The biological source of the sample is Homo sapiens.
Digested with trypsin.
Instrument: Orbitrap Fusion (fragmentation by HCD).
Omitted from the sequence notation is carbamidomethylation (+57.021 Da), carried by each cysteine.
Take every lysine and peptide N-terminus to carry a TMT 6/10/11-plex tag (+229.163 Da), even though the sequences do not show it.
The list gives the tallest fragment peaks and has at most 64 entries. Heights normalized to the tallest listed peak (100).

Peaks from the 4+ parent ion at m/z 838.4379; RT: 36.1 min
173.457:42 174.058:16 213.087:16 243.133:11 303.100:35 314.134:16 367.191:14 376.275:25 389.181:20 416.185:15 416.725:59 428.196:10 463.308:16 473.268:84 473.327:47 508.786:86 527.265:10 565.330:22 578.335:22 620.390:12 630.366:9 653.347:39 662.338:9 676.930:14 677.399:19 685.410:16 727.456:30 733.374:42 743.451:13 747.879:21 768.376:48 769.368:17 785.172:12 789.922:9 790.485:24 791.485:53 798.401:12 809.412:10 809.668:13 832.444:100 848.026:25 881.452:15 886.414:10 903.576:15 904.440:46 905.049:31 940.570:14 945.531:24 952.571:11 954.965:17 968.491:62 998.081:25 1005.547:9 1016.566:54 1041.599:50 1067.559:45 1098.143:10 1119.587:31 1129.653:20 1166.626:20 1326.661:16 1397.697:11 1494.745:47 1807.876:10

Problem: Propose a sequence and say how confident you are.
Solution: M(ox)GVEAVIALLEATPDTPACVVSLN(deam)GNHAVR - 0.98

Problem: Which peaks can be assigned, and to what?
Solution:
314.134,internal TPD
428.196,internal PACV
527.265,internal PACVV
653.347,y6+
662.338,b4+
733.374,b5+
747.879,y14++
768.376,y7+
798.401,y15++
832.444,b6+
881.452,y8+
904.440,y17++
945.531,b7+
952.571,b8-CH4SO+
954.965,y18++
968.491,y9+
1016.566,b8+
1067.559,y10+
1129.653,b9+
1166.626,y11+
1326.661,y12+
1397.697,y13+
1494.745,y14+
1807.876,y17+

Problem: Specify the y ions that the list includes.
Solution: y6, y7, y8, y9, y10, y11, y12, y13, y14, y15, y17 and y18.

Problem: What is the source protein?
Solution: ATP-dependent 6-phosphofructokinase, platelet type (PFKP, Q01813), residues 325 to 354.

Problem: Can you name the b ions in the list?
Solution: b4, b5, b6, b7, b8 and b9.